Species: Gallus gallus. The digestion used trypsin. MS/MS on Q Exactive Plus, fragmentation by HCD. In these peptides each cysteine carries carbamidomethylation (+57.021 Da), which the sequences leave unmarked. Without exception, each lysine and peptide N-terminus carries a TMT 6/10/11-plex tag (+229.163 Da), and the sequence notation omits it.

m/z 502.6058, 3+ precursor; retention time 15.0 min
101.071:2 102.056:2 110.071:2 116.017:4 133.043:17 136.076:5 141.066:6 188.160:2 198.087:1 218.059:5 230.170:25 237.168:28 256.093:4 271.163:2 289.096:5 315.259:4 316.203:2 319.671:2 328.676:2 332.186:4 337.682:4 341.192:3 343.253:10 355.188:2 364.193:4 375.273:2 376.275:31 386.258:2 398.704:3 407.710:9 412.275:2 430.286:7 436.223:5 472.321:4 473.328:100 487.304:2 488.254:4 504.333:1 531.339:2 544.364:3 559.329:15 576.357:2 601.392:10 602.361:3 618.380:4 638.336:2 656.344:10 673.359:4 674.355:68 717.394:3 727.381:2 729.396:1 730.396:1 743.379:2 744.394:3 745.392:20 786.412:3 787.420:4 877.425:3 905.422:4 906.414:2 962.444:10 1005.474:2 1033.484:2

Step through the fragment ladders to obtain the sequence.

A neutral mass of 1504.796 Da follows from the precursor at m/z 502.6058 with charge 3+.

y ions read from the C-terminal end; the starting point is water plus a proton (19.018):
y1 376.275: +357.257 = K(+229.16)
y2 473.328: +97.053 = P
y3 544.364: +71.036 = A
y4 601.392: +57.028 = G
What remains between the final y ion and the whole peptide (MH+)? 904.41 = a stretch of undetermined residues

From a start of one proton (1.007), the b ions read from the N-terminal end:
b1 343.253: +342.246 = L/I with the terminal +229.16
b2 430.286: +87.033 = S
b3 559.329: +129.043 = E
b4 674.355: +115.026 = D
b5 745.392: +71.037 = A
b6 905.422: +160.030 = C(+57.02)
b7 962.444: +57.022 = G
b8 1033.484: +71.040 = A
The last b ion falls 454.31 short of MH+ minus water, which corresponds to maybe K(+229.16) + P; order not shown

Peptide matched to the spectrum: ISEDACGAPK, computed mass 1504.796 Da. The steps do not tell L from I, so the letters chosen there are not shown by the ladders.

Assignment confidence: near certain
Ions assigned:
imm. E: 102.056
imm. C(cam): 133.043
CG internal: 218.059
tag ion: 230.170
y2^2: 237.168
ACG internal: 289.096
a1: 315.259
b1: 343.253
y1: 376.275
b2-H2O: 412.275
b2: 430.286
y2: 473.328
y3: 544.364
b3: 559.329
y4: 601.392
b4-H2O: 656.344
b4: 674.355
a5: 717.394
b5-H2O: 727.381
y5-NH3: 744.394
b5: 745.392
a6: 877.425
b6: 905.422
b7: 962.444
b8: 1033.484